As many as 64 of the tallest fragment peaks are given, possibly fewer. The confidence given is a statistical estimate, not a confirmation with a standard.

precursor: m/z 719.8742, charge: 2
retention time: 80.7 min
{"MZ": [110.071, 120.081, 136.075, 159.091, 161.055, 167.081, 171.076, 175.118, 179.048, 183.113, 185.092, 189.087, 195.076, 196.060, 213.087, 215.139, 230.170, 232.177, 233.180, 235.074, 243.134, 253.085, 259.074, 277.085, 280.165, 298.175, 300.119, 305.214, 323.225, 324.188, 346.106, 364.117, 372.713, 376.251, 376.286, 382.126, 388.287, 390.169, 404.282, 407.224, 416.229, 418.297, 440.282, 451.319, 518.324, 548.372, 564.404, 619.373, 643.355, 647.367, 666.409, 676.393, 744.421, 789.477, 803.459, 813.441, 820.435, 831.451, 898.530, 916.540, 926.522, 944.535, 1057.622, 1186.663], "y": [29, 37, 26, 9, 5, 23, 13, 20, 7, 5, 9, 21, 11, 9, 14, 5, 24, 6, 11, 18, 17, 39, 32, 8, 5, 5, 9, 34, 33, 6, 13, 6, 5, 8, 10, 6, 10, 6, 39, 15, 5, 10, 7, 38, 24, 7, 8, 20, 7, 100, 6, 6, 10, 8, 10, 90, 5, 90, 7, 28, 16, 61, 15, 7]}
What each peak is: y2 +M(ox)S = 253.085 | y3 +E = 382.126 | b1 +(tmtpro)-V = 404.282 | b2 +N = 518.324 | b3 +E = 647.367 | b4 +P = 744.421 | b5 +S = 831.451 | b6 +I = 944.535 | b7 +L = 1057.622 | b8 +E = 1186.663 | y2-CH4SO = 189.087 | y2-H2O = 235.074 | y3-H2O = 364.117 | b5-H2O = 813.441 | b6-H2O = 926.522 | a1 = 376.286 | a3 = 619.373 | a5 = 803.459 | a6 = 916.540 | int. PS-H2O = 167.081 | int. PS = 185.092 | int. LE-CO = 215.139 | int. LE = 243.134 | int. EM(ox)-H2O = 259.074 | int. EM(ox) = 277.085 | int. PSI-H2O = 280.165 | int. PSI = 298.175 | int. LEM(ox) = 390.169 | tag ion = 305.214
Top candidate: (tmtpro)-VNEPSILEM(ox)S
Probability correct: 0.99
Mods: a TMTpro tag on the N-terminus and oxidation on M9
Molecular formula: C55[13C]7H104N12[15N]2O22S
Monoisotopic mass: 1437.7346 Da
Precursor error: -0.5 ppm
Share of listed intensity explained: 63%
Protein: Apolipoprotein L1 (APOL1, O14791)
Position in protein: 321-330
Species: Homo sapiens
Neutral mass: 1437.734 Da
Order not fixed by the main ion series: M9-S10

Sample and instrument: The sample analysed here came from Homo sapiens. Digestion: trypsin. MS instrument: Orbitrap Exploris 480 | fragmentation: HCD.